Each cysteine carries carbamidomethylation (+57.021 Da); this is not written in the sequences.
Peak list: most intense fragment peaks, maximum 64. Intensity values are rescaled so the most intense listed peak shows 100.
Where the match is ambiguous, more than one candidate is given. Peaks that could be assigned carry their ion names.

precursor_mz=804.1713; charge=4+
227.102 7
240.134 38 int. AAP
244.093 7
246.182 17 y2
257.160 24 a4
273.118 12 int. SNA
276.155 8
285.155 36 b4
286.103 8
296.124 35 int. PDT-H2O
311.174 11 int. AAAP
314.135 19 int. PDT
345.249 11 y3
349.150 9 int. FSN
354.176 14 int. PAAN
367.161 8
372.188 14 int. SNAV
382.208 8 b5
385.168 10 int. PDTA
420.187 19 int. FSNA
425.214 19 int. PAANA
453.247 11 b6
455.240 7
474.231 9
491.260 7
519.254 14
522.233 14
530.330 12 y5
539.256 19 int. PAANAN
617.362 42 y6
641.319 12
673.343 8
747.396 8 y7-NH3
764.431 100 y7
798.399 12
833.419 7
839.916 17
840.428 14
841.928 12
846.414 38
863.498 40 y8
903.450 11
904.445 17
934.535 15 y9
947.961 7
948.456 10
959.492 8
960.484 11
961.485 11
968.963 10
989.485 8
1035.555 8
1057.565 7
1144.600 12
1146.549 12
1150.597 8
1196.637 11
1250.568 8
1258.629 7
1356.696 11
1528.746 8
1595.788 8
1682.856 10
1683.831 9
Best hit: AAAAPAANANPEELRLTFASPDTAVFSNAVVK (prob. 0.90)
Mods: none | Chemical formula: C142H225N39O46 | Theoretical neutral mass: 3212.6466 Da | Error: +3.0 ppm | Matched intensity: 56% | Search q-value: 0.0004 | Protein: ATP synthase subunit delta, mitochondrial (F58F12.1, Q09544) | Protein's organism: Caenorhabditis elegans | Neutral mass: 3212.656 Da | Peptide ends: one end was not made by the enzyme

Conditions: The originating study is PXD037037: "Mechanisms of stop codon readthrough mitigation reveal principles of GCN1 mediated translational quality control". The study covers Caenorhabditis elegans and Homo sapiens. Peptides were produced with trypsin as the protease. Recorded with HCD fragmentation (instrument: Q Exactive HF).